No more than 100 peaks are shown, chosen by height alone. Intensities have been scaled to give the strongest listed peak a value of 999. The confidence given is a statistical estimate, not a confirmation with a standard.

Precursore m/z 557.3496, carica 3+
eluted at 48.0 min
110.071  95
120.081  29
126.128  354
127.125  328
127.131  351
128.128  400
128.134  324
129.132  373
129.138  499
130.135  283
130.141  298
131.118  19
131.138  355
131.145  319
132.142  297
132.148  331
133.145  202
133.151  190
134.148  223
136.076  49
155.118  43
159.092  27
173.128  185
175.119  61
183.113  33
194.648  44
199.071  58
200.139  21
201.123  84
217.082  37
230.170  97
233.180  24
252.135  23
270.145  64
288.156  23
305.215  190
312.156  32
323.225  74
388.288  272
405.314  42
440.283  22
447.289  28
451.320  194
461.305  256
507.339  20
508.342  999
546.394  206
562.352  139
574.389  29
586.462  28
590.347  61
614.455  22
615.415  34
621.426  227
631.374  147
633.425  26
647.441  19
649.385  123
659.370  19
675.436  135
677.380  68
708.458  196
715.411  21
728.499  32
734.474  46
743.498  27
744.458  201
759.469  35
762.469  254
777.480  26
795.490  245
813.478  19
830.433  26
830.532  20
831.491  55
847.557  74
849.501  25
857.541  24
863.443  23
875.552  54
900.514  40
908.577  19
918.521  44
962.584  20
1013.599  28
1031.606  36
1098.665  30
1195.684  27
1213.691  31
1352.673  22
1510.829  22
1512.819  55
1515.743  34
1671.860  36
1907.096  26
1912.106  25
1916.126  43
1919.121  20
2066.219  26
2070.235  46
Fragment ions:
ion	m/z
y2+	508.342
reporter	129.138
reporter	128.128
reporter	129.132
reporter	131.138
reporter	126.128
reporter	127.131
reporter	132.148
reporter	127.125
reporter	128.134
reporter	131.145
reporter	130.141
reporter	132.142
reporter	130.135
b4+	762.469
y5+	795.490
y3+	621.426
reporter	134.148
b2+	546.394
reporter	133.145
b4-H2O+	744.458
y4+	708.458
y1+	451.320
reporter	133.151
intact tag	305.215
internal SL-CO	173.128
internal K(tmtpro)ES-H2O	631.374
internal K(tmtpro)E	562.352
b3+	675.436
internal K(tmtpro)ES	649.385
internal SL	201.123
a5+	847.557
internal SLS-H2O	270.145
internal ES-H2O	199.071
b5+	875.552
a4+	734.474
internal ES	217.082
b7-H2O+	1031.606
internal SL-H2O	183.113
y5-H2O+	777.480
b5-H2O+	857.541
internal SLS	288.156
b6+	962.584
y6+	908.577
a3+	647.441
ID: IK(tmtpro)ESLSSIGK(tmtpro)
Estimated probability: 0.99
Lower-ranked matches: nothing close
Elemental formula: C62[13C]14H134N14[15N]4O22 | Theoretical neutral mass: 1669.0271 Da | Mass error: -0.1 ppm | Explained intensity: 79% | Cleavages seen: 8 of 9 | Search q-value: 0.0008 | Measured neutral mass: 1669.027 Da

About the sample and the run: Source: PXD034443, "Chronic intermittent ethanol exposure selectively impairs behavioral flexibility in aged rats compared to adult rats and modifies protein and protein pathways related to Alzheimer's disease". The sample was prepared from Rattus norvegicus. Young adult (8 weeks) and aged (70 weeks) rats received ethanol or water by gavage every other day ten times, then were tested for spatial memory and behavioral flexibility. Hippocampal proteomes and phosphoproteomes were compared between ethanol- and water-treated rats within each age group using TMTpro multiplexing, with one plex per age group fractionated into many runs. Experimental condition: material: hippocampus; time: young adult (8 weeks old at start); tmt mix: ethanol gavage and water gavage rats; fraction: 10. The peptides result from digestion with trypsin. Acquisition instrument: Q Exactive HF.